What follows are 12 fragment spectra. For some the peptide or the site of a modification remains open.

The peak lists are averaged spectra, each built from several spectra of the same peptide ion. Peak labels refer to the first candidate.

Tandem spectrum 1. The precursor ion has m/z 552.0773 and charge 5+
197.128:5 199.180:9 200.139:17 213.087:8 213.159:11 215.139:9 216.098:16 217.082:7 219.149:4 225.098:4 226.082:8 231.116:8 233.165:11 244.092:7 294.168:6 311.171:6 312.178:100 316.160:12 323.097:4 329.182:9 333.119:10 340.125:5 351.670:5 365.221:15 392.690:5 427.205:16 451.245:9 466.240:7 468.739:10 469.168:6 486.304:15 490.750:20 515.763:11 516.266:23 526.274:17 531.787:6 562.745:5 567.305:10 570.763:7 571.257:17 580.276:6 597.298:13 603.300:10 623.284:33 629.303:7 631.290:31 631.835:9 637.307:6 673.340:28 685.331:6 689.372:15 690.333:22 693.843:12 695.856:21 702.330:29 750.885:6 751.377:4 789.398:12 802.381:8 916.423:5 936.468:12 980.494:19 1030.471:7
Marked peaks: 312.178 y2+ +HR; 427.205 y3+ +D; 526.274 y4+ +V; 673.340 y5+ +F; 802.381 y6+ +E; 916.423 y7+ +N; 1030.471 y8+ +N; 629.303 y10++ +VQ; 215.139 b2+ +IT; 329.182 b3+ +N; 515.763 b8++; 580.276 b9++ +E; 693.843 b11++ +LN; 294.168 y2-H2O+; 392.690 y6-H2O++; 570.763 y9-H2O++; 197.128 b2-H2O+; 311.171 b3-H2O+; 685.331 b11-NH3++
Proposed sequence: ITNIC(cam)YKHELNIVQNNEFVDHR
Est. probability: 99%

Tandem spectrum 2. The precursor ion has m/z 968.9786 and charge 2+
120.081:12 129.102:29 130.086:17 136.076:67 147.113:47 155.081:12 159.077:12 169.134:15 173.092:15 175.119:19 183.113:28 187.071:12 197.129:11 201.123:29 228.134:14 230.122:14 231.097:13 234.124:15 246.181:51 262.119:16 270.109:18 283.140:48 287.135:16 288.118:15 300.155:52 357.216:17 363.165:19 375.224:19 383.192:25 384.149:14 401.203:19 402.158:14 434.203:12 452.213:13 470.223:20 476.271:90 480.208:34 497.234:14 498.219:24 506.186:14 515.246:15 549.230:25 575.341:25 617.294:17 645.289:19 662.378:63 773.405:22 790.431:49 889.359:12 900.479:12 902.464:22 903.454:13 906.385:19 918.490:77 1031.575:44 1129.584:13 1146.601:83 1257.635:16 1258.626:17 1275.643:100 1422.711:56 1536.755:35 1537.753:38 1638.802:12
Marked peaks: 147.113 y1+ +K; 246.181 y2+ +V; 375.224 y3+ +E; 476.271 y4+ +T; 575.341 y5+ +V; 662.378 y6+ +S; 790.431 y7+ +Q; 918.490 y8+ +Q; 1031.575 y9+ +I; 1146.601 y10+ +D; 1275.643 y11+ +E; 1422.711 y12+ +F; 1536.755 y13+ +N; 300.155 b3+ +IDA; 401.203 b4+ +T; 515.246 b5+ +N; 906.385 b8+ +FED; 129.102 y1-H2O+; 130.086 y1-NH3+; 357.216 y3-H2O+; 773.405 y7-NH3+; 900.479 y8-H2O+; 1129.584 y10-NH3+; 1257.635 y11-H2O+; 1258.626 y11-NH3+; 383.192 b4-H2O+; 497.234 b5-H2O+; 498.219 b5-NH3+; 645.289 b6-NH3+; 889.359 b8-NH3+; 201.123 a2+; 155.081 int(AT-H2O); 159.077 int(DA-CO); 173.092 int(AT); 187.071 int(DA); 231.097 int(TE); 234.124 int(NF-CO); 262.119 int(NF); 270.109 int(DAT-H2O); 287.135 int(ATN); 288.118 int(DAT); 363.165 int(TNF); 402.158 int(DATN); 434.203 int(ATNF); 506.186 int(NFED); 120.081 F immonium; 1537.753 y13+ 13C
Proposed sequence: IDATNFEDIQQSVTEVK
Est. probability: 99%

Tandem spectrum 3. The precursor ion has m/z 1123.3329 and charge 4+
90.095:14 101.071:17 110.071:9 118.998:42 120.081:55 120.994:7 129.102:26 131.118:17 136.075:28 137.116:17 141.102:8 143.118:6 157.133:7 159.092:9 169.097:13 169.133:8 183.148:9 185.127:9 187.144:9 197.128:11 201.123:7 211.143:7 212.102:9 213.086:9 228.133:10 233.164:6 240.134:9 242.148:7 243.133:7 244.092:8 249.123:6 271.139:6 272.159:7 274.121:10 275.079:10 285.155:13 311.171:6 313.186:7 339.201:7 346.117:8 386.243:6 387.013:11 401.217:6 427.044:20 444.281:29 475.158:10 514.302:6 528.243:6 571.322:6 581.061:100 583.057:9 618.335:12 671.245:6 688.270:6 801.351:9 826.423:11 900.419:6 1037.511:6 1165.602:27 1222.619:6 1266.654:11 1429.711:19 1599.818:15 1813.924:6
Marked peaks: 826.423 y7+; 1165.602 y10+ +PLE; 1266.654 y11+ +T; 1429.711 y12+ +Y; 1599.818 y14+ +GI; 1813.924 y16+ +TL; 274.121 b2+ +IC(cam); 801.351 b8+; 900.419 b9+ +V; 129.102 y1-H2O+; 271.139 int(VNG); 272.159 int(TLG); 275.079 int(C(cam)GG); 285.155 int(NGL); 313.186 int(NVV); 346.117 int(C(cam)GGA); 101.071 Q immonium; 120.081 F immonium; 136.075 Y immonium
Proposed sequence: IC(cam)GGAENVVKTETQQTFVNGLLGFITLGIYTPLEARVYCSK
Est. probability: 60%

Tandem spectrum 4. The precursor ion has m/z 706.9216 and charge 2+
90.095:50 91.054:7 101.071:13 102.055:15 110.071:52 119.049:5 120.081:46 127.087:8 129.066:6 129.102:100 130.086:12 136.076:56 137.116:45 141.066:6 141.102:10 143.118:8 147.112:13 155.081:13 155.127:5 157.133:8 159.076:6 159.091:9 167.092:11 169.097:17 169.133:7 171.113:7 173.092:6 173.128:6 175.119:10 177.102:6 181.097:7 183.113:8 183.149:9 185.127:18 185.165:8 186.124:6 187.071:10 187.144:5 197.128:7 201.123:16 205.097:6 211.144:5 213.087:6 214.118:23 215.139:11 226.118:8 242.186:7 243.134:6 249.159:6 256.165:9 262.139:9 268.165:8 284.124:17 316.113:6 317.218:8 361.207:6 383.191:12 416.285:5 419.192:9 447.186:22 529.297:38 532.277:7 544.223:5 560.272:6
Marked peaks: 147.112 y1+ +K; 317.218 y3+ +GI; 416.285 y4+ +V; 242.186 b2+ +IK; 129.102 y1-H2O+; 130.086 y1-NH3+; 102.055 E immonium
Proposed sequence: IKVGEEVEIVGIK
Est. probability: 90%

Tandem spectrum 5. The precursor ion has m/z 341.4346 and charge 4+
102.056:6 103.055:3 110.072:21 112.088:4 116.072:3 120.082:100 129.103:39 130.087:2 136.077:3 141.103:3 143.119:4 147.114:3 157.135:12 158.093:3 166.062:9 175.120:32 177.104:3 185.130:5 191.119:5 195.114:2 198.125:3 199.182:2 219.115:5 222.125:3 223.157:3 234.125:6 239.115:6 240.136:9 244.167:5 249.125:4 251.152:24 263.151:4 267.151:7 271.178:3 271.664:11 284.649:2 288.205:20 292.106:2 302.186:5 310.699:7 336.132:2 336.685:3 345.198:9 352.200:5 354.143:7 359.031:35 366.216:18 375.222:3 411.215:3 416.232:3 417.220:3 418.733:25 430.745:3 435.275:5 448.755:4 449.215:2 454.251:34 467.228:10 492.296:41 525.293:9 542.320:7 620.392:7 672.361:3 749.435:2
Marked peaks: 175.120 y1+ +R; 288.205 y2+ +I; 435.275 y3+ +F; 492.296 y4+ +G; 620.392 y5+ +K; 310.699 y5++; 749.435 y6+ +E; 375.222 y6++; 448.755 y7++ +F; 417.220 y10+++ +HTD; 251.152 b2+ +IH; 352.200 b3+ +T; 467.228 b4+ +D; 158.093 y1-NH3+; 271.178 y2-NH3+; 302.186 y5-NH3++; 366.216 y6-H2O++; 449.215 b4-H2O+; 223.157 a2+; 239.115 int(HT); 336.132 int(HTD-H2O); 354.143 int(HTD); 102.056 E immonium; 110.072 H immonium; 112.088 R-NH3 immonium; 120.082 F immonium
Proposed sequence: IHTDFEKGFIR
Est. probability: 99%

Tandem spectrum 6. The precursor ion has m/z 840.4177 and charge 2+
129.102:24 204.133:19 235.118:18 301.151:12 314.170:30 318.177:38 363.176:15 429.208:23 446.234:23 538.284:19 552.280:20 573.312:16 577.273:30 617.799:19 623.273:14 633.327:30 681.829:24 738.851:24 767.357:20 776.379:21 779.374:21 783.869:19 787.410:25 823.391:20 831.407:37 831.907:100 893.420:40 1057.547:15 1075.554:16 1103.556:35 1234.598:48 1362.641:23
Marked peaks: 204.133 y2+ +GK; 318.177 y3+ +N; 446.234 y4+ +Q; 577.273 y5+ +M; 787.410 y7+ +PL; 1057.547 y9+ +RN; 633.327 y11++ +AH; 783.869 y14++ +GED; 623.273 b6+; 779.374 b7+ +R; 893.420 b8+ +N; 1103.556 b10+ +PL; 552.280 b10++; 1234.598 b11+ +M; 617.799 b11++; 1362.641 b12+ +Q; 681.829 b12++; 738.851 b13++ +N; 767.357 b14++ +G; 129.102 y1-H2O+; 301.151 y3-NH3+; 429.208 y4-NH3+; 1075.554 a10+; 831.407 precursor-H2O++; 831.907 precursor-NH3++
Proposed sequence: IGEDAHRNPLMQNGK
Est. probability: 99%

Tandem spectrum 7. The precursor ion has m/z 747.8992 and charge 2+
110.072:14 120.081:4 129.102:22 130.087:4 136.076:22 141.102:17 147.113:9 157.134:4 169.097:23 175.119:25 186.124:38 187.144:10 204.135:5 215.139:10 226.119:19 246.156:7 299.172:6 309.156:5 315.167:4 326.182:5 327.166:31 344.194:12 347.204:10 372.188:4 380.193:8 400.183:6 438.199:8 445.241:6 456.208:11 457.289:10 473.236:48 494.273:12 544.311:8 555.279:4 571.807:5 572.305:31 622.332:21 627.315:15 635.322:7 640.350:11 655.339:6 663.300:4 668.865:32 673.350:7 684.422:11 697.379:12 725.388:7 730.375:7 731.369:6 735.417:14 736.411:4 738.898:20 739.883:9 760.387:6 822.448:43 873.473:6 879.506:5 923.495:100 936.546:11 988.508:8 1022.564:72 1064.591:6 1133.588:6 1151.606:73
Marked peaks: 175.119 y1+ +R; 735.417 y6+; 822.448 y7+ +S; 1022.564 y9+ +LS; 473.236 b4+; 673.350 b6+ +LS; 760.387 b7+ +S; 1133.588 y10-NH3+; 327.166 b3-H2O+; 456.208 b4-NH3+; 655.339 b6-H2O+; 445.241 a4+; 738.898 precursor-H2O++; 120.081 F immonium; 736.411 y6+ 13C
Proposed sequence: KESQLSSVLNFSR
Est. probability: 90%

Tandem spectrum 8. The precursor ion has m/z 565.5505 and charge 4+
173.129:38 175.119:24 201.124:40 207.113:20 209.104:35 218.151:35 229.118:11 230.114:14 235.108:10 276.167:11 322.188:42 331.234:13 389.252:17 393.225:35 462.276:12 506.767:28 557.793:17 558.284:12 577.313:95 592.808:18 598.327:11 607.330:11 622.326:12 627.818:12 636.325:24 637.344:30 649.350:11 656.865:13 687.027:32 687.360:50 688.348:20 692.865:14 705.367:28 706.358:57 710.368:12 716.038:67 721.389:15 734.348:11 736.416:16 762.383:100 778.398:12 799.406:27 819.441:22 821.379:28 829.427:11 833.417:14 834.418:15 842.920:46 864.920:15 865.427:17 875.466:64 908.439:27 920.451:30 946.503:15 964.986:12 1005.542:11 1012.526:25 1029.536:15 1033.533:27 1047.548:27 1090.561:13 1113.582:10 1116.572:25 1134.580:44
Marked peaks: 218.151 y2+ +AK; 331.234 y3+ +L; 462.276 y4+ +M; 705.367 y6+ +NE; 762.383 y7+ +G; 875.466 y8+ +I; 1012.526 y9+ +H; 506.767 y9++; 1113.582 y10+ +T; 687.027 y18+++; 716.038 y19+++ +S; 201.124 b2+ +IS; 1033.533 b9+; 692.865 b12++ +LTH; 964.986 b17++; 173.129 a2+; 1005.542 a9+; 687.360 y18+++ 13C
Proposed sequence: ISFVDRSEVLTHIGNEMLAK
Est. probability: 99%

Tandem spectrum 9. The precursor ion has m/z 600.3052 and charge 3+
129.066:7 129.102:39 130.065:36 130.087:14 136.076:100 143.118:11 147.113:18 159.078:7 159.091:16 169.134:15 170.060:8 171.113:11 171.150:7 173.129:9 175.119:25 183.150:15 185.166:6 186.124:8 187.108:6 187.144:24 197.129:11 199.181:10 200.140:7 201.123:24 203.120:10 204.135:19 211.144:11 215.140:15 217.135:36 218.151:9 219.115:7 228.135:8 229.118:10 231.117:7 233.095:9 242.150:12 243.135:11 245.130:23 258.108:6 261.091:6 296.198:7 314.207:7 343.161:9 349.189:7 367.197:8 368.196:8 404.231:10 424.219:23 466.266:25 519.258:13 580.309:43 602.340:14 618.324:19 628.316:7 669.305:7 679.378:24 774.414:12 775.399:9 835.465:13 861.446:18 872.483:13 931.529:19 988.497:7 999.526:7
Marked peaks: 147.113 y1+ +K; 204.135 y2+ +G; 367.197 y3+ +Y; 424.219 y4+ +G; 580.309 y6+ +GV; 679.378 y7+ +V; 835.465 y9+ +GV; 229.118 b2+ +IN(deam); 129.102 y1-H2O+; 130.087 y1-NH3+; 186.124 y2-H2O+; 187.108 y2-NH3+; 349.189 y3-H2O+; 201.123 a2+; 136.076 Y immonium; 159.091 W immonium
Proposed sequence: IN(deam)DWASIYGVVGVGYGK
Est. probability: 99%

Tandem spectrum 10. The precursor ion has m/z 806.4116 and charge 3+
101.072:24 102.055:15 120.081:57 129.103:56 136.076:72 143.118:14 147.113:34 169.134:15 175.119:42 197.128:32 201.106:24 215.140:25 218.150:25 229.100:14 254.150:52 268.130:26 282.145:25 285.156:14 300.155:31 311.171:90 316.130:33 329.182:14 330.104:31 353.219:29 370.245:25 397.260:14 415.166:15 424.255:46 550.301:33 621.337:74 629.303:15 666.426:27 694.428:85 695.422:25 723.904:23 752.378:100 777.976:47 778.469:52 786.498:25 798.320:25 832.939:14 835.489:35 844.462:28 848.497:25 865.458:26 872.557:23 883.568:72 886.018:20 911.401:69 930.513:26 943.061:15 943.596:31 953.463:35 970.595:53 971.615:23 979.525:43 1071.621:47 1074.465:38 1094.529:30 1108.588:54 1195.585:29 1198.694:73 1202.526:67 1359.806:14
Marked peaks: 175.119 y1+ +R; 550.301 y4+ +FVE; 621.337 y5+ +A; 311.171 y5++; 752.378 y6+ +M; 865.458 y7+ +L; 1094.529 y9+ +DN; 1195.585 y10+ +T; 370.245 b4+; 695.422 b7+ +PN(deam)I; 120.081 b3-H2O++; 353.219 b4-NH3+; 415.166 int(PGME); 629.303 int(PGMELT); 102.055 E immonium
Proposed sequence: KGALPN(deam)IPGMELTDNLMAFVER
Est. probability: 60%
Next best: KGALPNIPGMELTDN(deam)LMAFVER, 30%
The site of the modification is ambiguous.

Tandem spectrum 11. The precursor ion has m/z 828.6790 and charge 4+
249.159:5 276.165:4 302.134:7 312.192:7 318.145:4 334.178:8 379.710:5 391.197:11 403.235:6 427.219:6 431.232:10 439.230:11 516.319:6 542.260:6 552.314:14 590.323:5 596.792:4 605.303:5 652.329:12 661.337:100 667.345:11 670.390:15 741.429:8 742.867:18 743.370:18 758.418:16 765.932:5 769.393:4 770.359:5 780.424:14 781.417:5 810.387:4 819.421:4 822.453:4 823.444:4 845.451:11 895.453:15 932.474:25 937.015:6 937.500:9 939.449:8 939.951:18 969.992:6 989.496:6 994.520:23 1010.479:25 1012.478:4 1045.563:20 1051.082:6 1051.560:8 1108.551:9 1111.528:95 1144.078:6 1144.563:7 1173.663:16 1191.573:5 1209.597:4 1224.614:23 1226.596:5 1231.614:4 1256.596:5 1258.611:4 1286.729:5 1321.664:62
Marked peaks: 590.323 y5+; 758.418 y7+ +PA; 379.710 y7++; 845.451 y8+ +S; 932.474 y9+ +S; 1045.563 y10+ +L; 1173.663 y11+ +K; 1286.729 y12+ +I; 765.932 y14++ +ML; 822.453 y15++ +I; 937.015 y17++ +ND; 994.520 y18++ +D; 1051.082 y19++ +L; 823.444 b7+
Proposed sequence: IITHPNFN(deam)GN(deam)TLDNDIMLIKLSSPATLNSR
Est. probability: 45%
Next best: IITHPN(deam)FN(deam)GNTLDNDIMLIKLSSPATLNSR, 30%; IITHPNFN(deam)GNTLDN(deam)DIMLIKLSSPATLNSR, 5%
The site of the modification is ambiguous.

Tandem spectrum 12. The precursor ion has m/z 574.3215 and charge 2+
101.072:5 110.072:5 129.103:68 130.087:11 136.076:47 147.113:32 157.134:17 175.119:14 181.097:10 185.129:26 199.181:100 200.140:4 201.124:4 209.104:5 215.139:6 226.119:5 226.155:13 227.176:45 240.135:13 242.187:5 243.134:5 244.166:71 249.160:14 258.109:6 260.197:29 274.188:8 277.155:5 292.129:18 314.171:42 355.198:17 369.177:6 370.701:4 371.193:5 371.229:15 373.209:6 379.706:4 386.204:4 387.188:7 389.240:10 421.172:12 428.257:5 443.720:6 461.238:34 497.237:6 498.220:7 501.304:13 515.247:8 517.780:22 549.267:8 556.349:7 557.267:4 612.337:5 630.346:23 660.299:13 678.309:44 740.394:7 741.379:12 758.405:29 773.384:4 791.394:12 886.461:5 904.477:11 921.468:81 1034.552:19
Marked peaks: 147.113 y1+ +K; 244.166 y2+ +P; 373.209 y3+ +E; 501.304 y4+ +K; 630.346 y5+ +E; 758.405 y6+ +Q; 379.706 y6++; 921.468 y7+ +Y; 461.238 y7++; 1034.552 y8+ +L; 517.780 y8++; 227.176 b2+ +IL; 904.477 b7+; 129.103 y1-H2O+; 130.087 y1-NH3+; 226.155 y2-H2O+; 355.198 y3-H2O+; 612.337 y5-H2O+; 740.394 y6-H2O+; 741.379 y6-NH3+; 370.701 y6-H2O++; 371.193 y6-NH3++; 886.461 b7-H2O+; 199.181 a2+; 249.160 int(LY-CO); 258.109 int(QE); 277.155 int(LY); 292.129 int(YQ); 369.177 int(EKE-H2O); 386.204 int(QEK); 387.188 int(EKE); 421.172 int(YQE); 515.247 int(QEKE); 549.267 int(YQEK); 101.072 Q immonium; 136.076 Y immonium
Proposed sequence: ILYQEKEPK
Est. probability: 99%

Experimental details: organism=Escherichia coli. Spectra were acquired by HCD fragmentation.